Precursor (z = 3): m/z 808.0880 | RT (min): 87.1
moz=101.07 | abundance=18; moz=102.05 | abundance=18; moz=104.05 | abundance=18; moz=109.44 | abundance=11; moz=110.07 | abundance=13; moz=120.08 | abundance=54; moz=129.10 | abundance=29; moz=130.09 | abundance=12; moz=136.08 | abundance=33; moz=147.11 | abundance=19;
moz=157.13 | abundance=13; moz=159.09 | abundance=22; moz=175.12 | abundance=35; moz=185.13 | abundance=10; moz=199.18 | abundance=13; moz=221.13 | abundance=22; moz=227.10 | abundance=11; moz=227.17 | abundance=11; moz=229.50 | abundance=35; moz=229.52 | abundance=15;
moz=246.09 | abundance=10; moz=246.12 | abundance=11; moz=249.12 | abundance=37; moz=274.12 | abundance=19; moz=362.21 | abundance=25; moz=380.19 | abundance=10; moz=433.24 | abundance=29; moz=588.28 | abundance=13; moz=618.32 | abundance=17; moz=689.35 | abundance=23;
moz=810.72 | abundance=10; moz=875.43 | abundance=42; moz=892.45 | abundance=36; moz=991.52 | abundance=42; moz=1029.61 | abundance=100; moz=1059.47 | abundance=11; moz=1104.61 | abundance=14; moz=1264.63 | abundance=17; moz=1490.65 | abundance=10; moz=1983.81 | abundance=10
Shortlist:
- TFIAVPASNSGLC[+57.0215]IVNDELFVR 0.90
Monoisotopic mass: 2421.2362 Da; Error: +2.4 ppm; Protein match: Nuclear RNA export factor 1 (NXF1, Q9UBU9); Protein's organism: Homo sapiens; Measured neutral mass: 2421.242 Da
Fragment annotation:
120.08,imm. F
991.52,y8
249.12,b2
892.45,y7
175.12,y1
433.24,b4
362.21,b3
689.35,y11 2+
221.13,a2
274.12,internal LC[+57.0215]
102.05,imm. E
1264.63,y10
1104.61,y9
157.13,internal IA-CO
246.12,internal LC[+57.0215]-CO
185.13,internal IA

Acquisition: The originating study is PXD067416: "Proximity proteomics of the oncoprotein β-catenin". In terms of species, the sample is from Homo sapiens. Recorded for this sample: strain: HEK293T; material: cells, streptavidin pull-down of biotinylated proteins; treatment: biotin; dose: 500 µM biotin; time: 3 h biotin labelling; medium: DMEM with 10% fetal bovine serum. Cleavage enzyme: trypsin. Tandem mass spectra were obtained on LTQ Orbitrap Velos by means of HCD fragmentation.